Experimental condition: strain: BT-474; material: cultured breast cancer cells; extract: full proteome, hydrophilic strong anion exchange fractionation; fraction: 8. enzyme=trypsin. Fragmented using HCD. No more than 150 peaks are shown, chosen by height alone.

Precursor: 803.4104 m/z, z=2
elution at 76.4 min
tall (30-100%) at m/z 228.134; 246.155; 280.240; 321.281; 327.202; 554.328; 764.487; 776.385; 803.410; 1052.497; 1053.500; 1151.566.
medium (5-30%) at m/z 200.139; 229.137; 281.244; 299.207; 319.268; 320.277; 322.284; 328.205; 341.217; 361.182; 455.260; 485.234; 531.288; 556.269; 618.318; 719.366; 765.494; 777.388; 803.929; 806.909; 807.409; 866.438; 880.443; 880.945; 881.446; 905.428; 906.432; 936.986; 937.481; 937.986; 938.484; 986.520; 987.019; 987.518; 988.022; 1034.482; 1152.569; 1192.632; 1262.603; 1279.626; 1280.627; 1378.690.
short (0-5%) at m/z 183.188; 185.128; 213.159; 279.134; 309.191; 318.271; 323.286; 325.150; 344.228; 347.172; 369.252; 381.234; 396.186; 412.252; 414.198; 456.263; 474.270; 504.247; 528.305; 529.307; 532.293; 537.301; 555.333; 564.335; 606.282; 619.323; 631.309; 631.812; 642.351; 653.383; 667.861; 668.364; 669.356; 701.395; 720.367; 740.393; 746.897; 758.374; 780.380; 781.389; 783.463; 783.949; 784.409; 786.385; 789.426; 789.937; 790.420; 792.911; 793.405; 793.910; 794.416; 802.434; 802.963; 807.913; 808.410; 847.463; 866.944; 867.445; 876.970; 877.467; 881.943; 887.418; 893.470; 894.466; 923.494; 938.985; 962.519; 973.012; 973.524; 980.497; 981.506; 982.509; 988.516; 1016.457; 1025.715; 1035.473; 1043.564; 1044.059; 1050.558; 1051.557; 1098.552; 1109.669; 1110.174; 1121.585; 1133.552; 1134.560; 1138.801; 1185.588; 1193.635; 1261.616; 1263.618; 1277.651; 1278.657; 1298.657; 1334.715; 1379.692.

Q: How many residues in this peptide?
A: 15 amino acid residues.

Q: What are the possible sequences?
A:
#1 (carb)-AIVQVFEGTSGIDAR (very high, 99%)

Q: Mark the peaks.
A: 200.139 (a2); 213.159 (internal IV); 228.134 (b2); 229.137 (b2 isotope); 246.155 (y2); 299.207 (a3); 309.191 (b3-H2O); 327.202 (b3); 328.205 (b3 isotope); 341.217 (internal IVQ); 361.182 (y3); 455.260 (b4); 456.263 (b4 isotope); 474.270 (y4); 504.247 (internal QVFE); 531.288 (y5); 532.293 (y5 isotope); 537.301 (b5-NH3); 554.328 (b5); 555.333 (b5 isotope); 618.318 (y6); 619.323 (y6 isotope); 631.309 (y12-H2O^2+); 631.812 (y12-H2O^2+ isotope); 701.395 (b6); 719.366 (y7); 720.367 (y7 isotope); 758.374 (y8-H2O); 776.385 (y8); 777.388 (y8 isotope); 803.410 (prec^2+); 887.418 (y9-H2O); 905.428 (y9); 906.432 (y9 isotope); 1034.482 (y10-H2O); 1052.497 (y10); 1053.500 (y10 isotope); 1133.552 (y11-H2O); 1134.560 (y11-H2O isotope); 1151.566 (y11); 1152.569 (y11 isotope); 1261.616 (y12-H2O); 1262.603 (y12-NH3); 1279.626 (y12); 1280.627 (y12 isotope); 1378.690 (y13); 1379.692 (y13 isotope)

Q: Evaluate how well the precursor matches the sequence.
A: Compared with the calculated m/z (803.4152), the error amounts to -6.0 ppm.

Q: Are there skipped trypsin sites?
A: Missed sites: 0.